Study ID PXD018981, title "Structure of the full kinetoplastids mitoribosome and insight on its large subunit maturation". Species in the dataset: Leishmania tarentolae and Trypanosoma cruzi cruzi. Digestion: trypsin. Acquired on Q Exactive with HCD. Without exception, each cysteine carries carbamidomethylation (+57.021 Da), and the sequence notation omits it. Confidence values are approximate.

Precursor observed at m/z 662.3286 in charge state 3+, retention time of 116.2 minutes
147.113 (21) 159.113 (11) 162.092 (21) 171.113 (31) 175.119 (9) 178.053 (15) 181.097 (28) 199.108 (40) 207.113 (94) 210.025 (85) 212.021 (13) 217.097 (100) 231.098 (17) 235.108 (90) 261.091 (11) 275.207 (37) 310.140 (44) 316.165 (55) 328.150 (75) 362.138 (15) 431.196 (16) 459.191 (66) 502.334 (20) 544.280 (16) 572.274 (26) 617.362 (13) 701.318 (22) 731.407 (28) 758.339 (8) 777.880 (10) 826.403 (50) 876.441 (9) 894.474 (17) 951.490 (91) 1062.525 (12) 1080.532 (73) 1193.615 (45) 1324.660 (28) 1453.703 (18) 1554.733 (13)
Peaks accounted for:
* 217.097 = b2-H2O
* 207.113 = a2
* 951.490 = y8
* 235.108 = b2
* 328.150 = int. PTE
* 1080.532 = y9
* 459.191 = int. PTEM
* 316.165 = b3-H2O
* 826.403 = y14 2+
* 1193.615 = y10
* 310.140 = int. PTE-H2O
* 199.108 = int. PT
* 275.207 = y2
* 171.113 = int. PT-CO
* 181.097 = int. PT-H2O
* 1324.660 = y11
* 731.407 = y6
* 572.274 = int. PTEML
* 701.318 = int. PTEMLE
* 147.113 = y1
* 502.334 = y4
* 1453.703 = y12
* 231.098 = int. TE
* 894.474 = y7
* 431.196 = int. MLEG
* 362.138 = int. TEM
* 617.362 = y5
* 1554.733 = y13
* 1062.525 = y9-H2O
* 261.091 = int. EM
* 777.880 = y13 2+
Match: FSVPTEMLEGYNDNIKK (high)
Share of listed intensity explained: 87%
Cleavages seen: 14 of 16
Species: Leishmania tarentolae
Order taken from the database: F1-S2, N14-I15